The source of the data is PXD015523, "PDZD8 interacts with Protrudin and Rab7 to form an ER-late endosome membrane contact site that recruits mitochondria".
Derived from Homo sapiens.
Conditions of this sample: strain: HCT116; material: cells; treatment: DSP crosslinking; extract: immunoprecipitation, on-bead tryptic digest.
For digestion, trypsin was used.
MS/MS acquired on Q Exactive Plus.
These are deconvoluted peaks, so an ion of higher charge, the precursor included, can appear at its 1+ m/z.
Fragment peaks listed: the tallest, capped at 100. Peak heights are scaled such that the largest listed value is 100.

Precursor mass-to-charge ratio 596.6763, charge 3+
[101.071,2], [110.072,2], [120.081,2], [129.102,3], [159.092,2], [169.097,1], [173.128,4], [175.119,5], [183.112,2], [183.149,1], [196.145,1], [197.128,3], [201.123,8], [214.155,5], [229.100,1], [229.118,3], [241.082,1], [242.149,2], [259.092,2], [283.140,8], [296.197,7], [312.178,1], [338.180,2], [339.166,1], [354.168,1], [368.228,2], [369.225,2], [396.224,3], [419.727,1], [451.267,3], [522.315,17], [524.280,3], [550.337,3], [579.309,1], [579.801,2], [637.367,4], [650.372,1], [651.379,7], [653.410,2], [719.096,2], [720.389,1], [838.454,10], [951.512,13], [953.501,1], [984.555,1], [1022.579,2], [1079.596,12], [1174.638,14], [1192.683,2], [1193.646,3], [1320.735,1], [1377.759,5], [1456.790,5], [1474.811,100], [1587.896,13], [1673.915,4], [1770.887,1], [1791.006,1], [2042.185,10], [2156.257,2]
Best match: LSLPGQLGALTSQPLHR
Confidence: 99%
Modified residues: none
Chemical formula: C79H134N24O23
Monoisotopic mass: 1787.0054 Da
Matched intensity: 69%
Bonds covered: 12 of 16
Source protein: Voltage-gated inwardly rectifying potassium channel KCNH2 (KCNH2, Q12809)
Residues: 1136-1152
Protein's organism: Homo sapiens
Observed mass: 1787.007 Da
Explained peaks: y1 (175.119) | y2 (312.178) | y4 (522.315) | y5 (650.372) | y7 (838.454) | y7^2 (419.727) | y9 (1022.579) | y10 (1079.596) | y11 (1192.683) | y12 (1320.735) | y13 (1377.759) | y14 (1474.811) | y15 (1587.896) | b2 (201.123) | y14-18 (1456.790) | b2-18 (183.112) | b3-18 (296.197) | b6-17 (579.309) | a2 (173.128) | internal QL-28 (214.155) | internal QL (242.149) | internal PGQ (283.140) | internal LPGQ (396.224) | internal PGQLGA (524.280) | Q immonium (101.071) | H immonium (110.072)